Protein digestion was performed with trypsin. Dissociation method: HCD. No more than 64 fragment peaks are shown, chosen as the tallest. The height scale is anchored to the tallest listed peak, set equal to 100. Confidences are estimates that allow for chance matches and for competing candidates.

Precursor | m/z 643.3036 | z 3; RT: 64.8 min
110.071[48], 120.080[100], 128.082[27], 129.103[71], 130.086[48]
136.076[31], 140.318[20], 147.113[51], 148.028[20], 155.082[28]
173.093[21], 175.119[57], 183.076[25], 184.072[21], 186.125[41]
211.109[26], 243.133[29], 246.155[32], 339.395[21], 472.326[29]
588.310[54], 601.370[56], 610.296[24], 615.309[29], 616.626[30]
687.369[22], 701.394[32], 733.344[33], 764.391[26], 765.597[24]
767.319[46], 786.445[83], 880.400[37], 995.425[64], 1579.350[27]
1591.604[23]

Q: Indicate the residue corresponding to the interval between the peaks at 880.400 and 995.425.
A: The step is 115.025; aspartate (D) has residue mass 115.027 and matches it.

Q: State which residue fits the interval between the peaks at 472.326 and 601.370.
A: It works out to 129.044, which fits glutamate (E) (residue mass 129.043).

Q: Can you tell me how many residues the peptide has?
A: Number of residues: 17.

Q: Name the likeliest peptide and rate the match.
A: ADRFSSCIDM(+15.99)GQELLAR
Est. probability: 99%

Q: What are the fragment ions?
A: 120.08 [Imm-F], 175.12 [y1+], 246.16 [y2+], 472.33 [y4+], 601.37 [y5+], 767.32 [b7+], 786.45 [y7+], 880.40 [b8+], 995.43 [b9+]

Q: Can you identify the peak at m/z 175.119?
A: m/z 175.119: y1+, the last residue (R), charge 1+.

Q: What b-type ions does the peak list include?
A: b7, b8 and b9.

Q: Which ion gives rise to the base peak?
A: The signal at m/z 120.080 is annotated Imm-F: the immonium ion of phenylalanine.